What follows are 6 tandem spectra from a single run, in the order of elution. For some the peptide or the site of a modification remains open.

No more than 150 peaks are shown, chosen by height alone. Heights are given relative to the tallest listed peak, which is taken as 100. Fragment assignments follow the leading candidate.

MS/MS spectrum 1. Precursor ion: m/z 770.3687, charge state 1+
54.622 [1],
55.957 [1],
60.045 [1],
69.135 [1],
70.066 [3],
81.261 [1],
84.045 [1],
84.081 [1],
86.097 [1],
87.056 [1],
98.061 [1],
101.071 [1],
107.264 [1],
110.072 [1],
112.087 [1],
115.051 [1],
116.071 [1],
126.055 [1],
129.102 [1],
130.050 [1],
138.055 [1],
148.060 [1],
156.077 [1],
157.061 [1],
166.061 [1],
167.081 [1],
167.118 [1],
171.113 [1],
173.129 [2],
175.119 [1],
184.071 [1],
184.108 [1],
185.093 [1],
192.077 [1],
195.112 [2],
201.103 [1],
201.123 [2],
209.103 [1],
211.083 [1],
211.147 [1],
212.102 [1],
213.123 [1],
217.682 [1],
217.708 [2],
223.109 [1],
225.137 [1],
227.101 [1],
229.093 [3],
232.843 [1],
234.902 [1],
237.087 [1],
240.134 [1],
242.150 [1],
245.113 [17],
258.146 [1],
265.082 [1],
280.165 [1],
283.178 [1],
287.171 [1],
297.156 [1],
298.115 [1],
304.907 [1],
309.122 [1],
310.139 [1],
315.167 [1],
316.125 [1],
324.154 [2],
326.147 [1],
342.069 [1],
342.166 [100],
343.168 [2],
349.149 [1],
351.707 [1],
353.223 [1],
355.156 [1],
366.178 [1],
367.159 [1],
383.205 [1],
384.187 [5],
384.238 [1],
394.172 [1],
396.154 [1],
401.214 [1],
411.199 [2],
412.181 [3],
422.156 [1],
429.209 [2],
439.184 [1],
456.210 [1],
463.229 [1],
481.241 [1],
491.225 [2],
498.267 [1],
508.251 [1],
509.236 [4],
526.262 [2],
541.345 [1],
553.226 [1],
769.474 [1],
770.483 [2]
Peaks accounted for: y_1 +E at 148.060, y_2 +P at 245.113, y_3 +P at 342.166, y_4 +N at 456.210, b_2 +SL at 201.123, b_3 +G at 258.146, b_4 +G at 315.167, b_5 +N at 429.209, b_6 +P at 526.262, y_1-H2O at 130.050, y_2-H2O at 227.101, y_3-H2O at 324.154, y_4-NH3 at 439.184, y_6-NH3 at 553.226, b_4-H2O at 297.156, b_5-H2O at 411.199, b_5-NH3 at 412.181, b_6-H2O at 508.251, b_6-NH3 at 509.236, a_1 at 60.045, a_2 at 173.129, a_4 at 287.171, a_5 at 401.214, a_6 at 498.267, internal GG at 115.051, internal PP-CO at 167.118, internal LG at 171.113, internal NP-CO at 184.108, internal PP at 195.112, internal NP at 212.102, internal GGN at 229.093, internal GGNP at 326.147, internal GNPP at 366.178, immonium P at 70.066, immonium E-H2O at 84.045, immonium L/I at 86.097, immonium N at 87.056, y_3 M+1 at 343.168
Top hit: SLGGNPPE (confidence 0.95)
Error: +1.0 ppm
Explained intensity: 81%
Bonds covered: 6 of 7
Measured neutral mass: 769.361 Da
Order not shown by the fragments: S1-L2

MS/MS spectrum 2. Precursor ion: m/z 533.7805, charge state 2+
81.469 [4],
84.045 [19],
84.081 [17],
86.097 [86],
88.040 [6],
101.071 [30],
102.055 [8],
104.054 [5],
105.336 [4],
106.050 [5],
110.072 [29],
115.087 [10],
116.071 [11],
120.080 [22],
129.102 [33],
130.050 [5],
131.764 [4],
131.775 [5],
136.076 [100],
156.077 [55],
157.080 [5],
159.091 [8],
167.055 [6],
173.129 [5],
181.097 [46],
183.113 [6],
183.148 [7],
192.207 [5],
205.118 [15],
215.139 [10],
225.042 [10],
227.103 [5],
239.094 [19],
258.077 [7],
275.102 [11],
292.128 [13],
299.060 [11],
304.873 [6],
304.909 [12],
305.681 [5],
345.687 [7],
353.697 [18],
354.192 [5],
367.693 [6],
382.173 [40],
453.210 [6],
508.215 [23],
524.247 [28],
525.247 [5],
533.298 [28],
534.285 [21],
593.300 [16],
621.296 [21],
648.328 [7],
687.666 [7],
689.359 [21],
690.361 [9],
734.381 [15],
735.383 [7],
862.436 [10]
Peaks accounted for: y_1 +S at 106.050, y_2 +V at 205.118, b_4 at 453.210, b_5 +A at 524.247, b_6 +P at 621.296, b_7 +I at 734.381, b_7^2+ at 367.693, b_8 +Q at 862.436, a_1 at 88.040, a_6 at 593.300, immonium Q-NH3 at 84.045, immonium L/I at 86.097, immonium Q at 101.071, immonium H at 110.072, b_5 M+1 at 525.247, b_7 M+1 at 735.383
Top hit: DTVHAPIQVS (confidence 0.90)
Error: +0.9 ppm
Explained intensity: 31%
Bonds covered: 6 of 9
Measured neutral mass: 1065.546 Da
Order not shown by the fragments: D1-H4

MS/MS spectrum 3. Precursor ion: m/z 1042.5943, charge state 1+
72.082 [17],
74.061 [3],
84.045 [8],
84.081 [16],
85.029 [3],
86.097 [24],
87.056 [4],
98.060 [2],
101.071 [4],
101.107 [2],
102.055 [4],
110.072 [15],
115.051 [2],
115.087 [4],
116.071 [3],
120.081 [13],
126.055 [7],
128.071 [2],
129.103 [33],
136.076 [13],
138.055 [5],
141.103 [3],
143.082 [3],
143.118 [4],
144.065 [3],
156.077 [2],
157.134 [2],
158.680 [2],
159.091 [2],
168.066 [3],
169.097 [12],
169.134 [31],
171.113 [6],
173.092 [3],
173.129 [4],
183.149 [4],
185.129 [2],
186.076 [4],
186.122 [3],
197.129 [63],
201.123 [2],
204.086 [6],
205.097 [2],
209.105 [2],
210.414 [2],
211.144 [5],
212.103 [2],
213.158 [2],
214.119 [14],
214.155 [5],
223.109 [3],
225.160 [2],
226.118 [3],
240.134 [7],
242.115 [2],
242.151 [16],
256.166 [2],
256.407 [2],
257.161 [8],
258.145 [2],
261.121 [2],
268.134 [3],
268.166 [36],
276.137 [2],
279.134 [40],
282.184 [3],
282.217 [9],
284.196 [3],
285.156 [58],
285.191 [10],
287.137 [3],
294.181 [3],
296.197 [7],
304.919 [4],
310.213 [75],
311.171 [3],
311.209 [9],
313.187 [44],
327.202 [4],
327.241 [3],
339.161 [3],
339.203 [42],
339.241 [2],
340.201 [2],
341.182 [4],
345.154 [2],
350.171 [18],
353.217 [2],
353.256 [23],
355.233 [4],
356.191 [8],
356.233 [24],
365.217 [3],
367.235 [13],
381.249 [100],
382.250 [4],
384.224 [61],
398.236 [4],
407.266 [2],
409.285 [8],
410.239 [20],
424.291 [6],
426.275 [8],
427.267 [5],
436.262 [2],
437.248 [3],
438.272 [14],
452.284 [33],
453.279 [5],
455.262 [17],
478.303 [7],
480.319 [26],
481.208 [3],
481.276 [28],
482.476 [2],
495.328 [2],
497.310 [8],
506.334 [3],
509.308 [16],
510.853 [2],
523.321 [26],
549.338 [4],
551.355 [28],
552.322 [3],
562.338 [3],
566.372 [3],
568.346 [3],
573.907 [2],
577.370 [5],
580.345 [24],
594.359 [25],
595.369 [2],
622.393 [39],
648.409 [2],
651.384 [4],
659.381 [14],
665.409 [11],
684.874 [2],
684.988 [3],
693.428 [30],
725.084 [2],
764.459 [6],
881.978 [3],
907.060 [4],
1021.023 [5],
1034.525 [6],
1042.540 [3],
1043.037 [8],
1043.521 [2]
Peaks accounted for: y_2 +PY at 279.134, y_3 +A at 350.171, y_6 +PVI at 659.381, b_2 +VA at 171.113, b_3 +A at 242.151, b_4 +A at 313.187, b_5 +A at 384.224, b_6 +P at 481.276, b_7 +V at 580.345, b_8 +I at 693.428, b_9 +A at 764.459, y_2-H2O at 261.121, b_7-H2O at 562.338, a_2 at 143.118, a_3 at 214.155, a_4 at 285.191, a_6 at 453.279, internal AAA at 214.119, internal AAP at 240.134, internal APV at 268.166, internal VIA at 284.196, internal AAAA at 285.156, internal PVI at 310.213, internal AAAP at 311.171, internal AAPV at 339.203, internal APVI at 381.249, internal PVIAP at 478.303, immonium V at 72.082, immonium L/I at 86.097, immonium Y at 136.076, internal APVI M+1 at 382.250
Top hit: VAAAAPVIAPY (confidence 0.95)
Error: +1.1 ppm
Explained intensity: 46%
Bonds covered: 8 of 10
Measured neutral mass: 1041.587 Da
Order not shown by the fragments: V1-A2, P10-Y11

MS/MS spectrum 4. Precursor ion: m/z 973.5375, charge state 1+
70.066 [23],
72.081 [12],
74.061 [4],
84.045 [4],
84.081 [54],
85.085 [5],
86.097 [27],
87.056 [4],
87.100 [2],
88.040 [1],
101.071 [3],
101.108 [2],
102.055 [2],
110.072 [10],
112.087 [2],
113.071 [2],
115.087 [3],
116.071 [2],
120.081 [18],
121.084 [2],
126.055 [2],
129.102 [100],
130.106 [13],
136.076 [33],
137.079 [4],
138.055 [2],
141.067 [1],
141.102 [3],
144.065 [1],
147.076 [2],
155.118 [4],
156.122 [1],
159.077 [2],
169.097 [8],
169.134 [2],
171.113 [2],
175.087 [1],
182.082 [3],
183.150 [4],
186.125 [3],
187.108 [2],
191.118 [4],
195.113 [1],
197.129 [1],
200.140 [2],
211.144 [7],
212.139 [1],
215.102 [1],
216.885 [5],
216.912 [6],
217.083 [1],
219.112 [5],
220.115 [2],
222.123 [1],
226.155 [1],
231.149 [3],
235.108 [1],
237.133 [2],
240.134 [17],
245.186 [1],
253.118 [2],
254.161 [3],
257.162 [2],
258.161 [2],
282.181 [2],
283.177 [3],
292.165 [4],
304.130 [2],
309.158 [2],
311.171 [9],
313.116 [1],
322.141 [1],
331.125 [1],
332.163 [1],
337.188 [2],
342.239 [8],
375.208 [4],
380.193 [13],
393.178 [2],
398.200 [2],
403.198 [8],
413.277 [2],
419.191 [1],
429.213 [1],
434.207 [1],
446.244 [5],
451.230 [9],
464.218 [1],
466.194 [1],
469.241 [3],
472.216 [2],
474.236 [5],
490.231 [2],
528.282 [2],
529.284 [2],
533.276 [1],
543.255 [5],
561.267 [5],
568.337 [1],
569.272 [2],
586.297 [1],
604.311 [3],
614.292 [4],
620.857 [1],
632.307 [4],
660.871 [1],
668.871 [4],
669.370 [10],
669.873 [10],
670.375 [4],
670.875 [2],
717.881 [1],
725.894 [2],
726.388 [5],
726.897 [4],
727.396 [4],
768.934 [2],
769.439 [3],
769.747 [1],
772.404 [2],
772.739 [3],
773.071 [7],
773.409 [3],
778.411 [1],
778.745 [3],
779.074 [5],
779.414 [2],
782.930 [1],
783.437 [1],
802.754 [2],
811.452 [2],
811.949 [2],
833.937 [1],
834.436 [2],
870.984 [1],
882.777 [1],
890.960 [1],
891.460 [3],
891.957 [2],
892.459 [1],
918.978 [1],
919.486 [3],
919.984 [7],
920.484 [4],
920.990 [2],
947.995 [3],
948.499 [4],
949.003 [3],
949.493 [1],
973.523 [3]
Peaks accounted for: y_2 +LL at 245.186, y_3 +P at 342.239, y_4 +A at 413.277, b_2 +AP at 169.097, b_3 +A at 240.134, b_4 +A at 311.171, b_5 +Y at 474.236, b_6 +S at 561.267, b_7 +A at 632.307, b_6-H2O at 543.255, b_7-H2O at 614.292, a_2 at 141.102, a_3 at 212.139, a_4 at 283.177, a_6 at 533.276, a_7 at 604.311, internal APL at 282.181, internal AYS-H2O at 304.130, internal AYS at 322.141, internal AAYS at 393.178, internal PAAY at 403.198, internal YSAP at 419.191, internal PAAYS at 490.231, immonium P at 70.066, immonium L/I at 86.097, immonium Y at 136.076, immonium L/I M+1 at 87.100, immonium Y M+1 at 137.079
Top hit: APAAYSAPLL (confidence 0.80) or APAAYSAPLI (confidence 0.10)
I/L variants: identical fragment masses.
Measured neutral mass: 972.530 Da

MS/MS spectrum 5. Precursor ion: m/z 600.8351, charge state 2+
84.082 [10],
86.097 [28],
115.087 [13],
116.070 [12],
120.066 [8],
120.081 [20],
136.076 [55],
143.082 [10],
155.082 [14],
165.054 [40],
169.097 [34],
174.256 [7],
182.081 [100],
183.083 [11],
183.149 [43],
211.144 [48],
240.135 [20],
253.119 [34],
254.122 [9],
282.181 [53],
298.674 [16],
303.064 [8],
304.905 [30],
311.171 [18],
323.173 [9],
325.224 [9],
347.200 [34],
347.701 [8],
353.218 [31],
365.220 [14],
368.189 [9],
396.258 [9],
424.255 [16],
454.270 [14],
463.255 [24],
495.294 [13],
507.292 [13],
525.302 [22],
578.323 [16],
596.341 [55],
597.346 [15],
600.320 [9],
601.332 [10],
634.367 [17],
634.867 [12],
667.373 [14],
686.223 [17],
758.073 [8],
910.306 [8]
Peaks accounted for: y_1 +Y at 182.081, y_2 +A at 253.119, y_4 +PL at 463.255, b_2 +AA at 143.082, b_3 +P at 240.135, b_4 +A at 311.171, b_5 +I at 424.255, b_6 +A at 495.294, b_7 +T at 596.341, b_8 +A at 667.373, a_2 at 115.087, a_5 at 396.258, internal AP at 169.097, internal PL-CO at 183.149, internal PL at 211.144, internal PAI at 282.181, internal APAI at 353.218, internal PAIATA at 525.302, immonium L/I at 86.097, immonium Y at 136.076, y_1 M+1 at 183.083, y_2 M+1 at 254.122, b_7 M+1 at 597.346
Top hit: AAPAIATAAPLAY (confidence 0.75) or AAPAIATAAPIAY (confidence 0.10) or AAPALATAAPIAY (confidence 0.10)
I/L variants: identical fragment masses.
Measured neutral mass: 1199.656 Da

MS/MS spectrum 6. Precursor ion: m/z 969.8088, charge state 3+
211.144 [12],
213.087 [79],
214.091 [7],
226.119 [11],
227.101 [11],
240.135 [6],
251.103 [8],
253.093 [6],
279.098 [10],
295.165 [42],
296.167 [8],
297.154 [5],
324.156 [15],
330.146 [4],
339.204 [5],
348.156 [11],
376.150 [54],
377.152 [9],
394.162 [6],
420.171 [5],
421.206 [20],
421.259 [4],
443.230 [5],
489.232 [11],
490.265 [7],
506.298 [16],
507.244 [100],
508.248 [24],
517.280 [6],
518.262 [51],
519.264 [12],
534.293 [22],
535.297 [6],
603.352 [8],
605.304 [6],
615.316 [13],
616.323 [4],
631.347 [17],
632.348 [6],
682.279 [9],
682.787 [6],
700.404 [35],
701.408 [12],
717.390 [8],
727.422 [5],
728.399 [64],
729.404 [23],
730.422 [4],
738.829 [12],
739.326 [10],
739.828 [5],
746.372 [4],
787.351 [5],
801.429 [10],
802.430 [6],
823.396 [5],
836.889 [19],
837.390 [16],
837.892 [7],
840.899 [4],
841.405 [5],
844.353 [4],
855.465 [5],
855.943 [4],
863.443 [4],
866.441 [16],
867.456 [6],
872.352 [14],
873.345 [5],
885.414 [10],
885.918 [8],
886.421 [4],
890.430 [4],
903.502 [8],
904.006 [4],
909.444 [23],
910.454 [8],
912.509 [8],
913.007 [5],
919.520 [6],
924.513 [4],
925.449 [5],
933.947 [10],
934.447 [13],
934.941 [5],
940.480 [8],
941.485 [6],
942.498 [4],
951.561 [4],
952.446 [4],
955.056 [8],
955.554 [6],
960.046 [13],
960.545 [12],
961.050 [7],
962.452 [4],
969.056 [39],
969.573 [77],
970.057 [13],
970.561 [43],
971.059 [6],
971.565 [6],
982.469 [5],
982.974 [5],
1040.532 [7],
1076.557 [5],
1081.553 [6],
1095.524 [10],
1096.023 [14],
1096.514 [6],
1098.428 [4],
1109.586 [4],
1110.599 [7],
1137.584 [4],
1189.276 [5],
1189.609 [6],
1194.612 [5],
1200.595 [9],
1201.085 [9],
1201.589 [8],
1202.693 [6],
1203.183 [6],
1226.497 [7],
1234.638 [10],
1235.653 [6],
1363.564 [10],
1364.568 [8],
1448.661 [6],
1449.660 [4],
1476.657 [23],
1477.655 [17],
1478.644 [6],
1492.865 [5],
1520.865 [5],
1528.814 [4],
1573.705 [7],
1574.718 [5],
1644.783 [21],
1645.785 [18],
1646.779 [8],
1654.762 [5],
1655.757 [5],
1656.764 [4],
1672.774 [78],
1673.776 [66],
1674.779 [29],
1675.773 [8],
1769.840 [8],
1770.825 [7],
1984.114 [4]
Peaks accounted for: none
Top hit: no peptide assigned
Measured neutral mass: 2906.405 Da
Part of the spectrum fits: EGAHLPVPPPPQPIPDYI, charge 2, m/z 969.01; its peaks: y_2 at 295.165, y_4 at 507.244, b_5 at 508.248, b_6 at 605.304, b_8 at 801.429, y_8 at 942.498

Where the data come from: The sample was obtained from Hermetia illucens. Whole larvae collected 24 h after injection were ground in liquid nitrogen and lysed in 8 M urea with protease inhibitor, sonicated and centrifuged; peptides were collected by ultrafiltration and analysed by EASY-nLC 1200 nanoLC-MS/MS on a Q Exactive HF-X. Conditions of this sample: material: whole larvae; time: fifth-instar larvae, 24 h after challenge; treatment: untreated control; extract: 8 M urea lysate, ultrafiltration filtrate (peptides). Keep in mind that nobody digested this sample with a protease before measuring it. Which instrument and fragmentation? Q Exactive HF-X and HCD.